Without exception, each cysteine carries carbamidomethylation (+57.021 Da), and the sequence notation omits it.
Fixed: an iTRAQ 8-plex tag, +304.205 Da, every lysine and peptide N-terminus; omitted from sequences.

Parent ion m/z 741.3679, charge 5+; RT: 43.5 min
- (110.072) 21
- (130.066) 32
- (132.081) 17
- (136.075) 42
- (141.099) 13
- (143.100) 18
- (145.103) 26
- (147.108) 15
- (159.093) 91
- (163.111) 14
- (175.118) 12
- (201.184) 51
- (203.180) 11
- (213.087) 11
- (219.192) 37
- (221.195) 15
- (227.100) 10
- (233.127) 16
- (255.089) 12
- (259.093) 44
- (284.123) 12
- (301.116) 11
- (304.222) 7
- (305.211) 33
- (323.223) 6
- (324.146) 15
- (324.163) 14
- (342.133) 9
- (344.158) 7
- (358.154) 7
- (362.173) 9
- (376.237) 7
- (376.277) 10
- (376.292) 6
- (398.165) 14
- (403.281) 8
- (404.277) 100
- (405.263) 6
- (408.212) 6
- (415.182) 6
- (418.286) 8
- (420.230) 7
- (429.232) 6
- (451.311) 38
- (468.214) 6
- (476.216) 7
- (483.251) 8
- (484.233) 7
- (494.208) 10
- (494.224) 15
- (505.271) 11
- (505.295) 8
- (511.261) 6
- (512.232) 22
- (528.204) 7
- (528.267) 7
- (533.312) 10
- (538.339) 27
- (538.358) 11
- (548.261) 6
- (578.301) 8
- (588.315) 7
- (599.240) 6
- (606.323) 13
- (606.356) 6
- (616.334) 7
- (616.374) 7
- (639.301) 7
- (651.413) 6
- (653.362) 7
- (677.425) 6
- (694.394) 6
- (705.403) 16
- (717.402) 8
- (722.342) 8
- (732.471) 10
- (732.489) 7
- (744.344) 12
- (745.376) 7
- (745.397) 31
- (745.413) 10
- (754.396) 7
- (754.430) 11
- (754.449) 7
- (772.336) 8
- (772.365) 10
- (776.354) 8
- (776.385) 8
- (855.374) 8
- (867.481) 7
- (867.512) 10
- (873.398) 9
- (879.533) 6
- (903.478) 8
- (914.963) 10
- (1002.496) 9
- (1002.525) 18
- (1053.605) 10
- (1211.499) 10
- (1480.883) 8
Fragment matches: y1 +K at 451.311 | y2 +S at 538.358 | y4 +TD at 754.430 | y5 +L at 867.512 | y6 +W at 1053.605 | y13 2+ at 914.963 | b1 +V at 404.277 | b4 +PDE at 745.397 | b6 +WA at 1002.525 | a1 at 376.292 | PGE internal at 284.123 | GEN internal at 301.116 | PDE internal at 342.133 | PYT internal at 362.173 | PGEN internal at 398.165 | PETS internal at 415.182 | immonium H at 110.072 | immonium Y at 136.075 | immonium W at 159.093 | intact tag at 305.211
Possible sequences:
1. VPDEWAPPETSPYTPGENLQHWLTDSK (good, 90%)
Chemical formula: C154[13C]14H248N40[15N]2O52
Calculated mass: 3701.8463 Da
Precursor mass error: -11.7 ppm
Bond coverage: 9 of 26
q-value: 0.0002
Measured neutral mass: 3701.803 Da

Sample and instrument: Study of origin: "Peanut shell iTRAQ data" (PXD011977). The sample comes from Arachis hypogaea. Proteolysis was carried out with trypsin. Data acquired on TripleTOF 5600.